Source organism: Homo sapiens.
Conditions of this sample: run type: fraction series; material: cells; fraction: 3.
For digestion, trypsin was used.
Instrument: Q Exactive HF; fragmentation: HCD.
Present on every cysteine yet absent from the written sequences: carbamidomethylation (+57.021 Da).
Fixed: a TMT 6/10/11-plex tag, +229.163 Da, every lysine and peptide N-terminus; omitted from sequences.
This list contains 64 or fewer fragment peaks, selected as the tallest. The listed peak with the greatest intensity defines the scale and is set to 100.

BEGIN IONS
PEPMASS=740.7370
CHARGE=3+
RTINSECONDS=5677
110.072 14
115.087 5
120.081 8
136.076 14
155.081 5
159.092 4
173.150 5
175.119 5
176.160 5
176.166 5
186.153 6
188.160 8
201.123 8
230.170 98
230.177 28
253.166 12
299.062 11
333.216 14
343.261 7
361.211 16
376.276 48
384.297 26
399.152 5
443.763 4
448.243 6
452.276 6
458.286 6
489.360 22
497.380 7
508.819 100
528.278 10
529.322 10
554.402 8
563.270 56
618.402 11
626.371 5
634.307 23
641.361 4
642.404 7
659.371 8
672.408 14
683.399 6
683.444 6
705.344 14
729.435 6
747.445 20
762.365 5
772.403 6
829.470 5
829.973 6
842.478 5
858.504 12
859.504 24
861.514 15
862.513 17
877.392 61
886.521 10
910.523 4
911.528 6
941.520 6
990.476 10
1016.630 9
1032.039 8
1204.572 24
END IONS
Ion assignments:
y1: 376.276
y2: 489.360
y3: 618.402
y4: 747.445
y5++: 452.276
y6: 1016.630
y6++: 508.819
y9++: 672.408
y13++: 829.470
b1: 361.211
b2: 448.243
b3: 563.270
b4: 634.307
b5: 705.344
b6: 762.365
b7: 877.392
b8: 990.476
b10: 1204.572
y4-H2O: 729.435
y5-NH3: 886.521
y5-NH3++: 443.763
a1: 333.216
int IREE: 528.278
cleaved tag: 230.170
y13++ iso1: 829.973
Best hit: MSDAAGDIVDIREEIK
Certainty: 0.99
Precursor mass error: +0.8 ppm
Matched intensity: 63%
Protein's organism: Homo sapiens
Neutral mass: 2219.189 Da
Stretches of unproven order: V9-D10